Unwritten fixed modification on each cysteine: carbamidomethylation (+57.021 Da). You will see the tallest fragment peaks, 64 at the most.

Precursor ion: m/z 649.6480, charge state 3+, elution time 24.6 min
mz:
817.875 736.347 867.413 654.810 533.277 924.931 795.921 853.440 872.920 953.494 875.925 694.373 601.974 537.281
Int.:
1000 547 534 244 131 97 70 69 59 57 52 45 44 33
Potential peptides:
* VNVYYNEASCGRYVPR (confidence 90%)
Mods: only the fixed ones | Molecular formula: C85H127N25O26S | Mass error: +6.0 ppm | Intensity explained: 82% | Neutral mass: 1945.922 Da
Peak assignments: {"y13++": 817.875, "y12++": 736.347, "y14++": 867.413, "y11++": 654.810, "y9++": 533.277}

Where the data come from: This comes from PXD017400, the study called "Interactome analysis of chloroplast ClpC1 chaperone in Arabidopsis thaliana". Taxon: Arabidopsis thaliana. Experimental condition: material: rosette leaf, StrepTactin affinity eluate. Proteolysis was carried out with trypsin. Source instrument: Q Exactive.